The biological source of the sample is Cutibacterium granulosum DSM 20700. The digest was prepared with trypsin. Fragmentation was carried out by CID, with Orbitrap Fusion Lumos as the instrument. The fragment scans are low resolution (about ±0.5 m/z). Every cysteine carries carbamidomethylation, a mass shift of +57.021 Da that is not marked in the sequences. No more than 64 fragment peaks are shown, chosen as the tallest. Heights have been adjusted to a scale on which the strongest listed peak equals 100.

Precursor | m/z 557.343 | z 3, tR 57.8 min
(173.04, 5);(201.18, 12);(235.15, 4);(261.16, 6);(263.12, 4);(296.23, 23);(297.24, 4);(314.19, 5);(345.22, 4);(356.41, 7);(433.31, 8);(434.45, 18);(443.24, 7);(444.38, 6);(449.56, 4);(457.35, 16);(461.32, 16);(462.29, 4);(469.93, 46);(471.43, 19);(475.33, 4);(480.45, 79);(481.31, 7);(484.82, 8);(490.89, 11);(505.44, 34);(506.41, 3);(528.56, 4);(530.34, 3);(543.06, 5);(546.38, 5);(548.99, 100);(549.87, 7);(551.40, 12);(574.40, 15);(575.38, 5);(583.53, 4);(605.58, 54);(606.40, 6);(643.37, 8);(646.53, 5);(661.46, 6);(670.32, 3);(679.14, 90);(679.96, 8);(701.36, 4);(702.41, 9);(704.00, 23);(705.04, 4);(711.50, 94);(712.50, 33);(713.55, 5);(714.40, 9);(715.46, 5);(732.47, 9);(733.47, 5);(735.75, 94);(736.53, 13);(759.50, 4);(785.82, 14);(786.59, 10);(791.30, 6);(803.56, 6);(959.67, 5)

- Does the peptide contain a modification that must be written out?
  No, nothing to report.

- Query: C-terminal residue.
  The residue is arginine (R).

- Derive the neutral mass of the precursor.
  The expression (m/z − 1.00728) × 3 evaluates to 1669.007 Da.

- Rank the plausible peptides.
  VTIFLSAARPGIVIGR [99%]

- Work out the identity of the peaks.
  m/z 548.99: y11^2
m/z 711.50: y7
m/z 735.75: y14^2
m/z 679.14: y13^2
m/z 480.45: b9^2
m/z 605.58: y12^2
m/z 469.93: y9^2
m/z 505.44: y10^2
m/z 712.50: y7 M+1
m/z 296.23: b3-H2O
m/z 471.43: b9-H2O^2
m/z 434.45: y8^2
m/z 461.32: b4
m/z 574.40: b5
m/z 785.82: y15^2
m/z 201.18: b2
m/z 551.40: precursor-H2O^3
m/z 490.89: y14^3
m/z 714.40: b7-H2O
m/z 732.47: b7
m/z 643.37: b6-H2O
m/z 433.31: a4
m/z 356.41: y7^2
m/z 803.56: b8
m/z 661.46: b6
m/z 959.67: b9
m/z 575.38: b5 M+1
m/z 546.38: a5
m/z 733.47: b7 M+1
m/z 314.19: b3
m/z 715.46: b7-H2O M+1
m/z 462.29: b4 M+1
m/z 345.22: y3